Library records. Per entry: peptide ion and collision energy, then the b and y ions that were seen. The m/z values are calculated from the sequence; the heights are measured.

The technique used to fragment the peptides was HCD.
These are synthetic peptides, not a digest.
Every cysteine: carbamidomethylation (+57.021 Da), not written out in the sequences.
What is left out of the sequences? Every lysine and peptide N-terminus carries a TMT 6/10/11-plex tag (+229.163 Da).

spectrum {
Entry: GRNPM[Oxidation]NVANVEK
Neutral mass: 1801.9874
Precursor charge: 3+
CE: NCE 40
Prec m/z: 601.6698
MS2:
222.150[31] = b2++
279.172[36] = b3++
287.192[4] = b1
302.697[2] = y3++
327.698[7] = b4++
376.276[87] = y1
401.216[5] = b5++
443.293[12] = b2
458.237[14] = b6++
505.318[100] = y2
507.771[8] = b7++
543.290[9] = b8++
557.336[33] = b3
600.311[11] = b9++
604.387[50] = y3
654.388[2] = b4
714.367[3] = b11++
718.430[69] = y4
789.467[71] = y5
801.424[4] = b5
888.535[13] = y6
915.467[3] = b6
1002.578[11] = y7
1427.726[13] = b11
}

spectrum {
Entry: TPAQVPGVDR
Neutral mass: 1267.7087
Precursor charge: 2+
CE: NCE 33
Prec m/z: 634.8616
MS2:
175.119[58] = y1
290.146[2] = y2
331.218[100] = b1
446.236[1] = y4
469.756[5] = y9++
499.308[4] = b3
543.289[21] = y5
627.366[24] = b4
642.357[6] = y6
726.435[27] = b5
770.416[3] = y7
841.453[3] = y8
880.509[2] = b7
938.505[59] = y9
979.577[1] = b8
1094.604[9] = b9
}

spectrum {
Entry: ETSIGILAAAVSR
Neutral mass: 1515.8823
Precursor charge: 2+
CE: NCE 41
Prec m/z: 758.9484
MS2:
175.119[59] = y1
262.151[15] = y2
359.213[66] = b1
361.219[8] = y3
432.257[21] = y4
460.260[27] = b2
503.294[13] = y5
547.292[50] = b3
574.331[16] = y6
660.377[21] = b4
687.415[18] = y7
717.398[100] = b5
800.499[8] = y8
830.482[93] = b6
857.520[43] = y9
943.566[27] = b7
970.604[16] = y10
1014.603[21] = b8
1057.636[23] = y11
1085.640[14] = b9
1156.677[8] = b10
1158.684[40] = y12
1255.746[1] = b11
}

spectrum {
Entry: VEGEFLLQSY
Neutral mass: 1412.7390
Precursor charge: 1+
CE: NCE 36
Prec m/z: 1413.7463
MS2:
182.081[1] = y1
269.113[1] = y2
329.239[25] = b1
458.281[28] = b2
515.303[15] = b3
644.345[100] = b4
791.414[98] = b5
904.498[61] = b6
1017.582[21] = b7
1145.640[6] = b8
1232.672[2] = b9
}

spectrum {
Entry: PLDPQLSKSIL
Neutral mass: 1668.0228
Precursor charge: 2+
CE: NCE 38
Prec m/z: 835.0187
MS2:
440.307[10] = b2
445.300[1] = y6++
555.334[100] = b3
669.413[5] = b8++
689.476[5] = y4
712.929[12] = b9++
769.471[7] = b10++
776.508[7] = y5
780.445[6] = b5
889.592[6] = y6
893.529[3] = b6
980.561[2] = b7
1017.651[1] = y7
1114.703[40] = y8
1229.730[4] = y9
}

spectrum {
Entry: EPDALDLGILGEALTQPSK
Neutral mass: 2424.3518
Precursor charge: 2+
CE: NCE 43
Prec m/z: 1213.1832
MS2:
359.213[82] = b1
376.276[35] = y1
456.266[6] = b2
463.308[12] = y2
560.361[100] = y3
571.292[80] = b3
642.330[29] = b4
688.419[9] = y4
755.414[14] = b5
789.467[11] = y5
870.441[59] = b6
902.551[4] = y6
973.588[4] = y7
983.525[10] = b7
1040.546[34] = b8
1153.630[12] = b9
1159.652[3] = y9
1266.714[4] = b10
1452.778[2] = b12
}

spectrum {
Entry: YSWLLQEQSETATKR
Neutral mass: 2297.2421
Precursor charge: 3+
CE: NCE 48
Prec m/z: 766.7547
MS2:
175.119[42] = y1
266.692[1] = y2++
352.734[1] = y4++
393.234[59] = b1
403.258[4] = y5++
480.266[100] = b2
532.377[4] = y2
575.325[1] = y8++
633.424[2] = y3
666.345[72] = b3
704.462[4] = y4
779.429[38] = b4
805.509[7] = y5
892.513[10] = b5
1020.572[2] = b6
1021.584[4] = y7
1149.614[2] = b7
1278.685[2] = y9
}

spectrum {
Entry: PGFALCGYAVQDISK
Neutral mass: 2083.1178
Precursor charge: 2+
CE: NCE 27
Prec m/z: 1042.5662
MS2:
376.276[45] = y1
384.244[14] = b2
463.308[57] = y2
531.313[36] = b3
576.392[100] = y3
602.350[46] = b4
691.419[24] = y4
715.434[42] = b5
819.477[25] = y5
875.465[22] = b6
918.546[17] = y6
932.486[9] = b7
989.583[20] = y7
1095.549[18] = b8
1152.646[5] = y8
1166.587[14] = b9
1209.668[12] = y9
1265.655[13] = b10
1369.698[11] = y10
1393.714[5] = b11
1482.782[6] = y11
1508.740[19] = b12
1553.819[4] = y12
1621.825[6] = b13
}

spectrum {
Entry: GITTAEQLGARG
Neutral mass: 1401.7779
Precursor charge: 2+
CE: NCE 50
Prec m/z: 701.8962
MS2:
232.140[10] = y2
287.192[100] = b1
303.178[9] = y3
360.199[17] = y4
400.276[45] = b2
501.323[37] = b3
601.342[19] = y6
602.371[62] = b4
673.408[47] = b5
730.384[6] = y7
801.421[6] = y8
802.451[27] = b6
930.509[6] = b7
1003.517[4] = y10
}